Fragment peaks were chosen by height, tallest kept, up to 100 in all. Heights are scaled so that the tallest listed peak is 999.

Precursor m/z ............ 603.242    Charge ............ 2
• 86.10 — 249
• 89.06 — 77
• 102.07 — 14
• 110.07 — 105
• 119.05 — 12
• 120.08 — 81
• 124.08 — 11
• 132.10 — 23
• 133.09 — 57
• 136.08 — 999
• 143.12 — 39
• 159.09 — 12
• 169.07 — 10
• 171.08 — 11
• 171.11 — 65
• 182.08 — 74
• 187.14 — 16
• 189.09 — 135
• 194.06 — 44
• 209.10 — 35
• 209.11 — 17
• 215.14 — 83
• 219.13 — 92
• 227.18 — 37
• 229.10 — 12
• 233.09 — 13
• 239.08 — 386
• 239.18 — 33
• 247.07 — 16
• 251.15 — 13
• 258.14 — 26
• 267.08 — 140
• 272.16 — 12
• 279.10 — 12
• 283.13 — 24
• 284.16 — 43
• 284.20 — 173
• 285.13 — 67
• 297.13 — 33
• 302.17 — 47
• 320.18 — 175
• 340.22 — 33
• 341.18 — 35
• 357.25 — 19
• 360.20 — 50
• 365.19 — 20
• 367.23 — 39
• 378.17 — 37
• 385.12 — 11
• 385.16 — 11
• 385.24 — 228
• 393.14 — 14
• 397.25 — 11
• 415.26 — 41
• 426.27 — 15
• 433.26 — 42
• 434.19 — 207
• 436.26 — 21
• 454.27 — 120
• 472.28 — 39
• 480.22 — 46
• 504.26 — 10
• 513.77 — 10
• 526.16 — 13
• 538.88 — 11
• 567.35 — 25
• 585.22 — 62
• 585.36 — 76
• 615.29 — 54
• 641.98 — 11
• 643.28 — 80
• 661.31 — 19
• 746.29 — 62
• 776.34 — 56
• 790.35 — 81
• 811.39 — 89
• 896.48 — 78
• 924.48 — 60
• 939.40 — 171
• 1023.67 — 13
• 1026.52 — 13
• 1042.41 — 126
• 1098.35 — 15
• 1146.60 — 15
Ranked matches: {"YCYDNIHFM": 0.99}
PTMs: none; Monoisotopic mass: 1204.4682 Da; Explained intensity: 48%; Backbone bonds with an ion: 6 of 8; Order not fixed by the main ion series: N5-I6, F8-M9
Identified fragments: 297.13 -> y2 +FM, 434.19 -> y3 +H, 661.31 -> y5 +NI, 776.34 -> y6 +D, 939.40 -> y7 +Y, 1042.41 -> y8 +C, 267.08 -> b2 +YC, 239.08 -> a2, 251.15 -> int. IH, 279.10 -> int. YD, 285.13 -> int. HF, 365.19 -> int. NIH, 393.14 -> int. YDN, 480.22 -> int. DNIH, 86.10 -> imm. L/I, 110.07 -> imm. H, 120.08 -> imm. F, 136.08 -> imm. Y

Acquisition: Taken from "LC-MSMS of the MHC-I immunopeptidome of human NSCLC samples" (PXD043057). The sample was sourced from Homo sapiens. Recorded for this sample: material: lung tumor tissue; clinical group: non-small cell lung carcinoma; extract: MHC class I immunoprecipitation (W6/32), eluted peptides. The workflow contained no protease digestion step. Mass spectrometer used: orbitrap.